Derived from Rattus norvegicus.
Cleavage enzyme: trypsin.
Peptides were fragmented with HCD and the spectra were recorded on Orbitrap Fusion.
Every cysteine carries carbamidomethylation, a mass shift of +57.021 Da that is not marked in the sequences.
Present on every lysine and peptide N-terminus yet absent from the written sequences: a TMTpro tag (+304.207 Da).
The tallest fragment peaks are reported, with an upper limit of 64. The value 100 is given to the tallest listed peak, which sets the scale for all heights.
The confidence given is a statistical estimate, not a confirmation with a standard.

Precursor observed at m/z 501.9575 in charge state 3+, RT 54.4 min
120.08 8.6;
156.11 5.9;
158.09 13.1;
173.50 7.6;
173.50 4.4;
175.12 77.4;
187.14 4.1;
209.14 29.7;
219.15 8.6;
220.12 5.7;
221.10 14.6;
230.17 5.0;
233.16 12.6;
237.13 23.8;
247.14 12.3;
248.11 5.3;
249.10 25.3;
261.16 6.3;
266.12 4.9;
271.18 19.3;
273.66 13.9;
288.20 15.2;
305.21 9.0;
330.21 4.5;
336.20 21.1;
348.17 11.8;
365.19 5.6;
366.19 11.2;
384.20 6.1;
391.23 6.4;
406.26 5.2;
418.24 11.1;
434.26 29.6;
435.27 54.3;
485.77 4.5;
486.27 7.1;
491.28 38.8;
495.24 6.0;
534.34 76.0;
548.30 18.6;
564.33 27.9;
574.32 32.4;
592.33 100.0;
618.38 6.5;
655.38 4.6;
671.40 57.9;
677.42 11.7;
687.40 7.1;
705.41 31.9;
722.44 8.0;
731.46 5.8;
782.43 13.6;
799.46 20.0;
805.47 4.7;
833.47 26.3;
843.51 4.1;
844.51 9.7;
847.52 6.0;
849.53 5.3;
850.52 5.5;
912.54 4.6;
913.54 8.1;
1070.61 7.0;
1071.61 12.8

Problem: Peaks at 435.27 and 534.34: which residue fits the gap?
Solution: Difference 99.07, in line with valine (V) (residue mass 99.07).

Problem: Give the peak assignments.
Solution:
- 175.12: y1
- 288.20: y2
- 435.27: y3
- 534.34: y4
- 671.40: y5
- 336.20: y5 2+
- 799.46: y6
- 912.54: y7
- 1070.61: y9
- 434.26: b1
- 491.28: b2
- 592.33: b3
- 705.41: b4
- 833.47: b5
- 485.77: b6 2+
- 158.09: y1-NH3
- 271.18: y2-NH3
- 418.24: y3-NH3
- 782.43: y6-NH3
- 574.32: b3-H2O
- 687.40: b4-H2O
- 406.26: a1
- 564.33: a3
- 677.42: a4
- 805.47: a5
- 209.14: int HV-CO
- 219.15: int VF-CO
- 233.16: int FL-CO
- 237.13: int HV
- 247.14: int VF
- 261.16: int FL
- 266.12: int QH
- 365.19: int QHV
- 384.20: int HVF
- 120.08: imm(F)
- 305.21: intact tag

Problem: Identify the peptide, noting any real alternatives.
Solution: EGTLQHVFLR, very strong, 99%

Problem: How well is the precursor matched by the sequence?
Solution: Using the theoretical m/z of 501.9583, one obtains an error of -1.5 ppm.

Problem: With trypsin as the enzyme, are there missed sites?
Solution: No, none.

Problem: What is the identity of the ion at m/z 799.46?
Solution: m/z 799.46, ion y6, the last 6 residues (QHVFLR), charge 1+.